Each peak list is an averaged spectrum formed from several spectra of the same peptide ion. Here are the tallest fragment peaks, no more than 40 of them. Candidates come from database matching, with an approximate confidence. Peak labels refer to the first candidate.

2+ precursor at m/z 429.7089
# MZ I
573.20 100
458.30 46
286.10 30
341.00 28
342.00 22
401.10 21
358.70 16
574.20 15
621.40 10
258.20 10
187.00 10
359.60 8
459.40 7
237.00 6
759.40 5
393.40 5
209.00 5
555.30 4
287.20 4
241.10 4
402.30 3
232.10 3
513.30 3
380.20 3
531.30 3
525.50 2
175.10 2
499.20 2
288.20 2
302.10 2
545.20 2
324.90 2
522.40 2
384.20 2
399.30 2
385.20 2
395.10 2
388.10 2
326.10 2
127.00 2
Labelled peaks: 175.10 -> y1; 232.10 -> y2; 258.20 -> a2; 286.10 -> b2; 380.20 -> y6++; 401.10 -> b3; 402.30 -> b3 isotope; 458.30 -> y4; 459.40 -> y4 isotope; 555.30 -> y5-H2O; 573.20 -> y5; 574.20 -> y5 isotope; 759.40 -> y6
Plausible peptides:
#1 VWDPEGR (high, 99%)
PTMs: none
Chemical formula: C38H55N11O12
Theoretical neutral mass: 857.4032 Da
Matched intensity: 62%
Bonds covered: 5 of 6
Protein: Ornithine aminotransferase car2 (car2, Q9P7L5)
Location: 43-49
Species: Schizosaccharomyces pombe
Order not shown by the fragments: P4-E5

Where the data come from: The specimen is from Schizosaccharomyces pombe. Tandem mass spectra were obtained by CID. MS2 resolution: low (0.5 m/z tolerance).